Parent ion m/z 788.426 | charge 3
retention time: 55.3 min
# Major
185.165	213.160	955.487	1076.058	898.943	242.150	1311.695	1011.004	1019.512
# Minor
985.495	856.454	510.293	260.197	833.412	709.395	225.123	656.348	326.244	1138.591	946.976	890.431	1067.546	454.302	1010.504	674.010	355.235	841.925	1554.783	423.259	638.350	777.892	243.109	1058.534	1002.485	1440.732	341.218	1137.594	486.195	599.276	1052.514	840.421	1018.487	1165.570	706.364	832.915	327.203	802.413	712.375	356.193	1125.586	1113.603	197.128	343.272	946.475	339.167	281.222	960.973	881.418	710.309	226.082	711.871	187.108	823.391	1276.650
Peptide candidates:
1) LVLQLNQNEPTKEFAQSYIK (99%)
Formula: C107H171N27O33 | Calculated monoisotopic mass: 2362.2533 Da | Share of listed intensity explained: 86% | Measured neutral mass: 2362.256 Da
Annotation:
m/z 185.165: a2
m/z 213.160: b2
m/z 242.150: internal LQ
m/z 243.109: internal NQ
m/z 260.197: y2
m/z 326.244: b3
m/z 327.203: internal PTK
m/z 341.218: internal VLQ
m/z 355.235: internal LQL
m/z 356.193: internal QLN
m/z 423.259: y3
m/z 454.302: b4
m/z 486.195: internal NQNE
m/z 510.293: y4
m/z 638.350: y5
m/z 656.348: y11(2+)
m/z 709.395: y6
m/z 711.871: y12-H2O(2+)
m/z 712.375: y12-H2O(2+)+i
m/z 777.892: y13(2+)
m/z 832.915: y14-H2O(2+)
m/z 833.412: y14-NH3(2+)
m/z 841.925: y14(2+)
m/z 856.454: y7
m/z 890.431: y15-NH3(2+)
m/z 898.943: y15(2+)
m/z 946.475: y16-H2O(2+)
m/z 946.976: y16-NH3(2+)
m/z 955.487: y16(2+)
m/z 985.495: y8
m/z 1010.504: y17-H2O(2+)
m/z 1011.004: y17-NH3(2+)
m/z 1019.512: y17(2+)
m/z 1067.546: y18-NH3(2+)
m/z 1076.058: y18(2+)
m/z 1113.603: y9
m/z 1125.586: y19(2+)
m/z 1311.695: y11
m/z 1440.732: y12
m/z 1554.783: y13

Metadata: Sample organism: Maribacter sp. MAR_2009_72. Recorded for this sample: strain: MAR_2009_72 (DSM 29384); material: cells; medium: HaHa_100V with 0.3 g/L casamino acids; treatment: galactose; dose: 2 g/L; time: harvest at OD600 0.25. Proteins were cut into peptides with trypsin. Instrument: Q Exactive HF (fragmentation by HCD).